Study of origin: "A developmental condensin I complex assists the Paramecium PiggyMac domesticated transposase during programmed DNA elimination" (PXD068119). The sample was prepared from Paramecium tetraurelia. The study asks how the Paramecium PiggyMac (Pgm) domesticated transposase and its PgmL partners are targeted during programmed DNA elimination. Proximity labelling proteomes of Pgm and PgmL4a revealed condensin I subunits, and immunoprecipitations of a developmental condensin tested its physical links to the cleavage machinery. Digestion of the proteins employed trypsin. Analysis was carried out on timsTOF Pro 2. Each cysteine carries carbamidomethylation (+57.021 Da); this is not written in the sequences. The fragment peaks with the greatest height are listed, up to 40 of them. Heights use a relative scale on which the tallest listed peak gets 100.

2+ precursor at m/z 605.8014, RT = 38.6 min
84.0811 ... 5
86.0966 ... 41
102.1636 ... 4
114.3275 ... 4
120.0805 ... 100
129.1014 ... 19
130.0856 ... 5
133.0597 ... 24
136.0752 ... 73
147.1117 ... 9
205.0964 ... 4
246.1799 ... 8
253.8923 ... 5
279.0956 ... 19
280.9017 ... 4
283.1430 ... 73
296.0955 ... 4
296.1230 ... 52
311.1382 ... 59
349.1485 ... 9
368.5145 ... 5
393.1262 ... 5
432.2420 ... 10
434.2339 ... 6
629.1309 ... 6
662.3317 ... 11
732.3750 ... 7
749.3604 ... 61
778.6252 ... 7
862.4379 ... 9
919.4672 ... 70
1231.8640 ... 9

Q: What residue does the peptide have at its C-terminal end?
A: K, that is, lysine.

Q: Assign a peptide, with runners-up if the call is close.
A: SGFGLSTEGEVK - 0.99

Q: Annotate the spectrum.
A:
84.08,imm K-NH3
86.10,imm L/I
120.08,imm F
129.10,y(1)-H2O
130.09,y(1)-NH3
147.11,y(1)
205.10,int. GF
246.18,y(2)
349.15,b(4)
432.24,y(4)
662.33,y(6)
749.36,y(7)
862.44,y(8)
919.47,y(9)

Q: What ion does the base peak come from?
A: The signal at m/z 120.0805 is annotated imm F: the immonium ion of phenylalanine.

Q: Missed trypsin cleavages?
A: Missed sites: 0.